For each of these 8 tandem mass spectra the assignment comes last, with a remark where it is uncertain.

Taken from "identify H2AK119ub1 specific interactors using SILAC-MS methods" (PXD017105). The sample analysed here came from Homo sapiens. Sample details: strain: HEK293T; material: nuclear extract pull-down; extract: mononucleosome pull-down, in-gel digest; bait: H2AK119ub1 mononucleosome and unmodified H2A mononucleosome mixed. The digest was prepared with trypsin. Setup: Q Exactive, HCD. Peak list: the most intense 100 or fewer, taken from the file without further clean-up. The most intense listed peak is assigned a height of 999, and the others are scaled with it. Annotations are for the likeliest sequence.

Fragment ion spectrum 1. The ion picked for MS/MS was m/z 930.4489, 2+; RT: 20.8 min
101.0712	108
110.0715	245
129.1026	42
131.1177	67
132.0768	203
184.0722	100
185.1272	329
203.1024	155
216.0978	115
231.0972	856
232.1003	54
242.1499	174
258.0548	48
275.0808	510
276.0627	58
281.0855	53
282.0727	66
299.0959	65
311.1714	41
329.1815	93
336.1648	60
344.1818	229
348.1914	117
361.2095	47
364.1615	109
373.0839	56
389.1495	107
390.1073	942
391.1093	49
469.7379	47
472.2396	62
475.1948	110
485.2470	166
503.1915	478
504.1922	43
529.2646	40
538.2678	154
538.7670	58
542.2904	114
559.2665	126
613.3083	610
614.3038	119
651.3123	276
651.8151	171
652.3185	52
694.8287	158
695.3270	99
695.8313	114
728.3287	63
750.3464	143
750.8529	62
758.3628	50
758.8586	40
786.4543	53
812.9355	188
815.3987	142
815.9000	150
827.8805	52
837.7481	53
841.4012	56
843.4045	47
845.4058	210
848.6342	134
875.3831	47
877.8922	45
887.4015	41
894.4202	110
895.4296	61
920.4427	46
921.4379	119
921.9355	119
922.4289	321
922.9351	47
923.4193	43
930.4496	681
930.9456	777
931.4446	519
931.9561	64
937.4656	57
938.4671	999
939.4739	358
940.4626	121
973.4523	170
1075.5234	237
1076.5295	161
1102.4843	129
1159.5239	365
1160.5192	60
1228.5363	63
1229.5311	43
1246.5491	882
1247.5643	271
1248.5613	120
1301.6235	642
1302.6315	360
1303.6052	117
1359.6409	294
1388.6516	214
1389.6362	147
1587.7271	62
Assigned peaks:
* 101.0712 = imm Q
* 110.0715 = imm H
* 185.1272 = y1
* 203.1024 = a2
* 216.0978 = int QS
* 231.0972 = b2
* 232.1003 = b2 isotope
* 242.1499 = int LQ
* 311.1714 = int LQS-H2O
* 329.1815 = int LQS
* 344.1818 = b3
* 348.1914 = y2
* 364.1615 = int PEH
* 469.7379 = y7++
* 472.2396 = b4
* 485.2470 = y3
* 529.2646 = y8-H2O++
* 538.2678 = y8++
* 538.7670 = y8++ isotope
* 559.2665 = b5
* 613.3083 = y4
* 651.3123 = y10++
* 651.8151 = y10++ isotope
* 652.3185 = y10++ 2nd isotope
* 694.8287 = y11++
* 695.3270 = y11++ isotope
* 695.8313 = y11++ 2nd isotope
* 728.3287 = y5
* 750.3464 = y12-NH3++
* 750.8529 = y12-NH3++ isotope
* 815.3987 = y13++
* 815.9000 = y13++ isotope
* 841.4012 = y6
* 920.4427 = y7-H2O
* 921.4379 = p-H2O++
* 921.9355 = p-H2O++ isotope
* 922.4289 = b8
* 930.4496 = p++
* 930.9456 = p++ isotope
* 931.4446 = p++ 2nd isotope
* 938.4671 = y7
* 939.4739 = y7 isotope
* 1075.5234 = y8
* 1076.5295 = y8 isotope
* 1301.6235 = y10
* 1302.6315 = y10 isotope
* 1388.6516 = y11
Candidate sequences:
#1 TELQSPEHPLDQHYR[Label:13C(6)15N(4)] 99%
Modifications: a heavy SILAC label on R15
Molecular formula: C74[13C]6H120N20[15N]4O27
Error: -0.3 ppm
Backbone bonds with an ion: 12 of 14
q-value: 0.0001
Organism: Homo sapiens

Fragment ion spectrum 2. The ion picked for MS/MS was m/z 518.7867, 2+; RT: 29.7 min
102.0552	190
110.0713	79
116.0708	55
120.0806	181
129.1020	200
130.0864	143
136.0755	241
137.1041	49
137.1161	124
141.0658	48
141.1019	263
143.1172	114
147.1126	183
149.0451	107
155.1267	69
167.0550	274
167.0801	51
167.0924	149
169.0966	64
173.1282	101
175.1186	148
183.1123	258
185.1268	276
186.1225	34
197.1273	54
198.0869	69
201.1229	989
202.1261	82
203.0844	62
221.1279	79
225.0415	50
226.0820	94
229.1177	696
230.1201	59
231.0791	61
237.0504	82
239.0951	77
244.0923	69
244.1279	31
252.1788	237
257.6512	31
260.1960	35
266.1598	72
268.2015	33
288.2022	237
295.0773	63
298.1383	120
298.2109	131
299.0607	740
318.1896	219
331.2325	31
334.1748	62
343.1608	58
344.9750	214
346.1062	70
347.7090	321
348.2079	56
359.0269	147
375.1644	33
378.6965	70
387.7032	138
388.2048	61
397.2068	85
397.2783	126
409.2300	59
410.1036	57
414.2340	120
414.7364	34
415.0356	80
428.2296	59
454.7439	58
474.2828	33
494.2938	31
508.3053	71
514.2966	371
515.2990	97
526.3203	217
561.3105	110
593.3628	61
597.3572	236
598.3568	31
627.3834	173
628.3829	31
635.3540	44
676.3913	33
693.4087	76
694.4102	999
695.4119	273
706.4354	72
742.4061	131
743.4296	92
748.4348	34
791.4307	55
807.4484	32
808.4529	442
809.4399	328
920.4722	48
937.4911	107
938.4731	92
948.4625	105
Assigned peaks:
* 102.0552 = imm E
* 185.1268 = y1
* 201.1229 = a2
* 202.1261 = a2 isotope
* 229.1177 = b2
* 230.1201 = b2 isotope
* 298.1383 = int PAE
* 298.2109 = y2
* 343.1608 = b3
* 347.7090 = y6++
* 348.2079 = y6++ isotope
* 397.2068 = int PAEV
* 397.2783 = y3
* 508.3053 = y4-H2O
* 526.3203 = y4
* 597.3572 = y5
* 598.3568 = y5 isotope
* 694.4102 = y6
* 695.4119 = y6 isotope
* 791.4307 = y7-NH3
* 808.4529 = y7
* 920.4722 = y8-NH3
* 937.4911 = y8
Candidate sequences:
#1 VENPAEVIR[Label:13C(6)15N(4)] 99%
Modifications: a heavy SILAC label on R9
Molecular formula: C38[13C]6H75N9[15N]4O15
Error: +0.0 ppm
Backbone bonds with an ion: 8 of 8
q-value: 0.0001
Organism: Homo sapiens

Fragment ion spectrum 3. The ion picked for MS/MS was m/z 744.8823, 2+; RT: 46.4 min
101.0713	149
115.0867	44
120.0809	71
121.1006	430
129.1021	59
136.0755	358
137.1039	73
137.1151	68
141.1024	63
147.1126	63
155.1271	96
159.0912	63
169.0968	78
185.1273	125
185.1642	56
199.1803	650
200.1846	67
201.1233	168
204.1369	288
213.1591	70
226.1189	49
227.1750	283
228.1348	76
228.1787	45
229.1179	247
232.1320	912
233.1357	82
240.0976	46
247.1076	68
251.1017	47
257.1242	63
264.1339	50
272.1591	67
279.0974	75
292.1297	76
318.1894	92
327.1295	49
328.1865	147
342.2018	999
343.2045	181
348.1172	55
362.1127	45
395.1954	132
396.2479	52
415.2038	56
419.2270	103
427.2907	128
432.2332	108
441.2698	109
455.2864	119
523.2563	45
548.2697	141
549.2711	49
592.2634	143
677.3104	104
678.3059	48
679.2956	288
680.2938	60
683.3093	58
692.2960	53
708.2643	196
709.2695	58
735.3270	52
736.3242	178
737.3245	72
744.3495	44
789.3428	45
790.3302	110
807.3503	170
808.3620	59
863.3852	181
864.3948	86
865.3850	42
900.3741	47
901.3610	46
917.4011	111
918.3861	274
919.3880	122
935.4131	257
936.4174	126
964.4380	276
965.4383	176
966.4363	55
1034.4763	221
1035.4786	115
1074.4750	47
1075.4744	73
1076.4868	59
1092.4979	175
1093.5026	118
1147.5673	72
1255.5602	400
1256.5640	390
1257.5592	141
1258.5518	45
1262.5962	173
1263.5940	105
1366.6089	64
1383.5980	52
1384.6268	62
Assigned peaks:
* 101.0713 = imm Q
* 136.0755 = imm Y
* 137.1151 = y1-H2O
* 155.1271 = y1
* 199.1803 = a2
* 200.1846 = a2 isotope
* 227.1750 = b2
* 228.1787 = b2 isotope
* 318.1894 = y2
* 328.1865 = int DLV
* 342.2018 = b3
* 343.2045 = b3 isotope
* 362.1127 = int SC[Carbamidomethyl]N
* 415.2038 = y3-NH3
* 427.2907 = a4
* 432.2332 = y3
* 441.2698 = int LDLV
* 455.2864 = b4
* 592.2634 = y4
* 679.2956 = y5
* 680.2938 = y5 isotope
* 789.3428 = y6-H2O
* 790.3302 = y6-NH3
* 807.3503 = y6
* 917.4011 = y7-H2O
* 918.3861 = y7-NH3
* 919.3880 = y7-NH3 isotope
* 935.4131 = y7
* 936.4174 = y7 isotope
* 1034.4763 = y8
* 1035.4786 = y8 isotope
* 1147.5673 = y9
* 1262.5962 = y10
* 1263.5940 = y10 isotope
Candidate sequences:
#1 LLDLVQQSC[Carbamidomethyl]NYK[Label:13C(6)15N(2)] 99%
Modifications: carbamidomethylation on C9 and a heavy SILAC label on K12
Molecular formula: C58[13C]6H105N15[15N]2O21S
Error: -2.2 ppm
Backbone bonds with an ion: 10 of 11
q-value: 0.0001
Organism: Homo sapiens

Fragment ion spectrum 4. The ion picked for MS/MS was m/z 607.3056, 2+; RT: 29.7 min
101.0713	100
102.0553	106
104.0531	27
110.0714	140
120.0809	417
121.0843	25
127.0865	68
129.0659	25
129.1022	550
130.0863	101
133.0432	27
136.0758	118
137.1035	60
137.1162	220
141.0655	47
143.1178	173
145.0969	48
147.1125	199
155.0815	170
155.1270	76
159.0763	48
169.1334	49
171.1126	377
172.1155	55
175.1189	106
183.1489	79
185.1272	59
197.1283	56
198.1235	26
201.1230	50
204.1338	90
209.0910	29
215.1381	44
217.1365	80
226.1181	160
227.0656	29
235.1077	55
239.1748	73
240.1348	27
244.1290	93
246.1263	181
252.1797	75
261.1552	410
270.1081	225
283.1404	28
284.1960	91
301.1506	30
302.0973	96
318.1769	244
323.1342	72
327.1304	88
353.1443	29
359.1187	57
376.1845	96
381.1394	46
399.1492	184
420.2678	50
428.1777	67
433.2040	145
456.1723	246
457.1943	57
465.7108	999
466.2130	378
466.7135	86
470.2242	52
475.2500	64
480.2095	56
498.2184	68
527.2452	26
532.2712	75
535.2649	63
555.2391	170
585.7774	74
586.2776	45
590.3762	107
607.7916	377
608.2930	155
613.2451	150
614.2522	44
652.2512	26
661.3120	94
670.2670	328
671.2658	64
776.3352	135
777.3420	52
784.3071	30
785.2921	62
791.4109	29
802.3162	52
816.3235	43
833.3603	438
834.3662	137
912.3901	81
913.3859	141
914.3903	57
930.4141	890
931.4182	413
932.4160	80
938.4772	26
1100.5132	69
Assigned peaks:
* 102.0553 = imm E
* 127.0865 = int PG-CO
* 129.1022 = y1-H2O
* 130.0863 = y1-NH3
* 143.1178 = a2
* 147.1125 = y1
* 155.0815 = int PG
* 171.1126 = b2
* 172.1155 = b2 isotope
* 244.1290 = y2-NH3
* 261.1552 = y2
* 270.1081 = int PGD
* 284.1960 = b3
* 302.0973 = int GDE
* 399.1492 = int PGDE
* 433.2040 = y3
* 457.1943 = y8-NH3++
* 465.7108 = y8++
* 466.2130 = y8++ isotope
* 466.7135 = y8++ 2nd isotope
* 498.2184 = int PGDEV
* 532.2712 = y4
* 661.3120 = y5
* 670.2670 = int PGDEVD[Carbamidomethyl]
* 671.2658 = int PGDEVD[Carbamidomethyl] isotope
* 776.3352 = y6
* 777.3420 = y6 isotope
* 833.3603 = y7
* 834.3662 = y7 isotope
* 913.3859 = y8-NH3
* 914.3903 = y8-NH3 isotope
* 930.4141 = y8
* 931.4182 = y8 isotope
* 932.4160 = y8 2nd isotope
* 1100.5132 = y10
Candidate sequences:
#1 LGLPGDEVD[Carbamidomethyl]NK 60%
#2 LGLPGDE[Carbamidomethyl]VDNK 10%

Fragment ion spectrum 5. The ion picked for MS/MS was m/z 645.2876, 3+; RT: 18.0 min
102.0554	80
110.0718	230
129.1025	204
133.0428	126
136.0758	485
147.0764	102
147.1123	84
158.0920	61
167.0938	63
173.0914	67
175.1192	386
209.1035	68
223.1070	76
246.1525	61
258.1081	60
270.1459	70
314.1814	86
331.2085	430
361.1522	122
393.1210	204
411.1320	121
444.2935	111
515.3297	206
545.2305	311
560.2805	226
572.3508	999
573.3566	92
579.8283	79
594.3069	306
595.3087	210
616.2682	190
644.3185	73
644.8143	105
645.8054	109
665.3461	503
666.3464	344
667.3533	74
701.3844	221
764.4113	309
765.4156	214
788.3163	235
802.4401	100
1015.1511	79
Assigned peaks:
* 102.0554 = imm E
* 158.0920 = y1-NH3
* 175.1192 = y1
* 258.1081 = int EGA
* 314.1814 = y3-NH3
* 331.2085 = y3
* 444.2935 = y4
* 515.3297 = y5
* 545.2305 = b4
* 572.3508 = y6
* 573.3566 = y6 isotope
* 616.2682 = b5
* 788.3163 = b7
* 802.4401 = y8
Candidate sequences:
#1 [Carbamidomethyl]-SREDAGDNDDTEGAIGVR 55%
#2 SRED[Carbamidomethyl]AGDNDDTEGAIGVR 10%
#3 SRE[Carbamidomethyl]DAGDNDDTEGAIGVR 10%

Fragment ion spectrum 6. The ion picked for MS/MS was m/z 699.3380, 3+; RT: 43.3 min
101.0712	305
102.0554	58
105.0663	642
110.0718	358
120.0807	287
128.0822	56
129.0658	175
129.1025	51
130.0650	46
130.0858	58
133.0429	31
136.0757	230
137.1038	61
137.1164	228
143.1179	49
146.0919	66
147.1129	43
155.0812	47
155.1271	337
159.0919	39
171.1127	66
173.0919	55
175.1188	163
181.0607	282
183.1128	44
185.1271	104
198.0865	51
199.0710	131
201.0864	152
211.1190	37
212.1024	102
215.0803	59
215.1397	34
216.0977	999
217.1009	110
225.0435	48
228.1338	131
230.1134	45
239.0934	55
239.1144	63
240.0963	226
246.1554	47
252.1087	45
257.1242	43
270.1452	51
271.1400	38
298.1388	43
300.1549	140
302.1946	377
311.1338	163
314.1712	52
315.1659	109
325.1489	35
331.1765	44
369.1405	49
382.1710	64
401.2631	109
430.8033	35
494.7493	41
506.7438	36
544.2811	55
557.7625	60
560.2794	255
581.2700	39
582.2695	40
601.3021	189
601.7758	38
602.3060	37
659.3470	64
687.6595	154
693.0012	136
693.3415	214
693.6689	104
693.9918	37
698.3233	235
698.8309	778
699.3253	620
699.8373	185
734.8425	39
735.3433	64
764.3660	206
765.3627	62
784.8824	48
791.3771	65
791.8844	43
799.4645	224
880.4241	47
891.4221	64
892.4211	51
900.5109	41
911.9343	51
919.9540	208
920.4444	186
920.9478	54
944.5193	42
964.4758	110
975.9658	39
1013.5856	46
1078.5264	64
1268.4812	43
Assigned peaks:
* 101.0712 = imm Q
* 102.0554 = imm E
* 120.0807 = imm F
* 137.1164 = y1-H2O
* 155.1271 = y1
* 198.0865 = b2-H2O
* 199.0710 = b2-NH3
* 216.0977 = b2
* 217.1009 = b2 isotope
* 298.1388 = b3-NH3
* 300.1549 = int VAE
* 302.1946 = y2
* 314.1712 = int AEL
* 315.1659 = b3
* 401.2631 = y3
* 734.8425 = y12++
* 735.3433 = y12++ isotope
* 791.3771 = y13++
* 791.8844 = y13++ isotope
* 891.4221 = y15++
Candidate sequences:
#1 SQVAELNDDDK[Label:13C(6)15N(2)]DDEIVFK[Label:13C(6)15N(2)] 90%
Modifications: a heavy SILAC label on K11 and a heavy SILAC label on K18
Molecular formula: C76[13C]12H138N18[15N]4O36
Error: -0.3 ppm
Backbone bonds with an ion: 7 of 17
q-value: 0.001
Organism: Homo sapiens

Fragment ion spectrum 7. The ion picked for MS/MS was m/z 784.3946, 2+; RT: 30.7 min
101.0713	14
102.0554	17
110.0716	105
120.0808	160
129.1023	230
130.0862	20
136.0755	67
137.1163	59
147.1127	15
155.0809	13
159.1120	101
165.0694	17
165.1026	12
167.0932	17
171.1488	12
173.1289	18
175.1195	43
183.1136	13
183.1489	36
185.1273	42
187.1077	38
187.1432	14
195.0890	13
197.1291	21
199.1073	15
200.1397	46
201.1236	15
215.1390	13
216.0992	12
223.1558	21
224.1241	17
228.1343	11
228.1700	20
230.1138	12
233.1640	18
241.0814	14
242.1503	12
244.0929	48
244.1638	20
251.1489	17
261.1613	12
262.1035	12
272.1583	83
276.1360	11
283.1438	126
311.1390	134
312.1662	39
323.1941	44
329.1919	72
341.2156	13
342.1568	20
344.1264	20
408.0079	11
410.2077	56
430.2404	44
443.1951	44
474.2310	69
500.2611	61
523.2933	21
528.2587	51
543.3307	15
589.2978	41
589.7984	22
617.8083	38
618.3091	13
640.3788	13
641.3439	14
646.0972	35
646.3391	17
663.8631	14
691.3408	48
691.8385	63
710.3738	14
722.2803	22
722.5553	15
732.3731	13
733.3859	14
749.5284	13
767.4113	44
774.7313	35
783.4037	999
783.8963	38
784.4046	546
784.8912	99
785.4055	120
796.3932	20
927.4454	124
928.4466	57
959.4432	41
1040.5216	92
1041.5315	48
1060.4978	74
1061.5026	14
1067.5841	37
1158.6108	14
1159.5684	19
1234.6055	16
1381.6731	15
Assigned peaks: no ion series assigned
Candidate sequences: none found

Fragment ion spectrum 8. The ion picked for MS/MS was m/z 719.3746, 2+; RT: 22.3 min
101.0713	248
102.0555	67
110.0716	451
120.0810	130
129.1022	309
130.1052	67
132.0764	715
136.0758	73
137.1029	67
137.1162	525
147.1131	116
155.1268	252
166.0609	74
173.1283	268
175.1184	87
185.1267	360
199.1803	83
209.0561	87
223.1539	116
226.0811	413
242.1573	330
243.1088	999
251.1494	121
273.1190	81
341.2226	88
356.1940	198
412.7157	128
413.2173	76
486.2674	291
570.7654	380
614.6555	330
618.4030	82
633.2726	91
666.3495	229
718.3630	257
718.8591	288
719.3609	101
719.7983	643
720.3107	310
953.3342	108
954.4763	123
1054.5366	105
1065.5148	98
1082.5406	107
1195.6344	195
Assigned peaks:
* 101.0713 = imm Q
* 102.0555 = imm E
* 137.1162 = y1-H2O
* 155.1268 = y1
* 226.0811 = b2-NH3
* 242.1573 = y2
* 243.1088 = b2
* 341.2226 = y3
* 356.1940 = b3
* 954.4763 = y8
* 1065.5148 = y9-NH3
* 1082.5406 = y9
* 1195.6344 = y10
Candidate sequences:
#1 NQIQDQEQLVSK[Label:13C(6)15N(2)] 90%
Modifications: a heavy SILAC label on K12
Molecular formula: C53[13C]6H100N16[15N]2O23
Error: -0.3 ppm
Backbone bonds with an ion: 6 of 11
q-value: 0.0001
Organism: Homo sapiens